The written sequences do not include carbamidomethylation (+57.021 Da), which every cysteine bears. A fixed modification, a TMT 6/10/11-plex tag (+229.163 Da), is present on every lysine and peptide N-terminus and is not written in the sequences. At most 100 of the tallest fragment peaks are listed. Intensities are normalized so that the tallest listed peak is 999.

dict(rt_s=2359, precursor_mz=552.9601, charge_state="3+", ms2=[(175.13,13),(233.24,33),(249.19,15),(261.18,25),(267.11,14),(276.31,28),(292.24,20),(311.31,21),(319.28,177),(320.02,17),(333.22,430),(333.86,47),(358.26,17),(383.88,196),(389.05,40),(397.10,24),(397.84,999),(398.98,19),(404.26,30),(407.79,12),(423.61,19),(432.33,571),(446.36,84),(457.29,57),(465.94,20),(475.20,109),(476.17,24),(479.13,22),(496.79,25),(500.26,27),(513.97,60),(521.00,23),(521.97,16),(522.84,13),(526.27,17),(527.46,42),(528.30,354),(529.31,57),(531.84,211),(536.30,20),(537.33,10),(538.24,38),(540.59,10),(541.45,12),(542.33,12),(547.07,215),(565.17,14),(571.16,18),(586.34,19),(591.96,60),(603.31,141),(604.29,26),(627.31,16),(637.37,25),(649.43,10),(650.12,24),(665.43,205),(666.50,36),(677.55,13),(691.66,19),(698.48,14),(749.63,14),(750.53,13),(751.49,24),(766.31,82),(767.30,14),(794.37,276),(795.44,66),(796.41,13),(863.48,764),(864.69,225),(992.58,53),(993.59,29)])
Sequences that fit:
1) QVAHEPYQAQTR 99%
PTMs: only the fixed ones; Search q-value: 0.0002; Protein: Ubiquitin-activating enzyme E1 1 (PAPYR_7259, A0ABQ8UDI7); Location: 269-280; Taxon: Paratrimastix pyriformis
Ions assigned: y2 (276.31); b4++ (333.22); y6++ (383.88); b5++ (397.84); y3 (404.26); y7++ (432.33); b6++ (446.36); y4 (475.20); y4 iso1 (476.17); y8++ (496.79); a3 (500.26); b3 (528.30); b3 iso1 (529.31); prec-H2O+++ (547.07); y5 (603.31); y5 iso1 (604.29); b4 (665.43); b4 iso1 (666.50); y6 (766.31); y6 iso1 (767.30); b5 (794.37); b5 iso1 (795.44); y7 (863.48); y8 (992.58); y8 iso1 (993.59)

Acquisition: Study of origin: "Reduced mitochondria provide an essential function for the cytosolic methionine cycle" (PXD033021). Sample source (organism): Paratrimastix pyriformis. Sample conditions: material: cells; tmt channels: differential centrifugation subcellular fractions (LOPIT). The protease here was trypsin. Precursors were fragmented using CID; instrument: Orbitrap Fusion. Fragment m/z values are accurate only to about 0.5.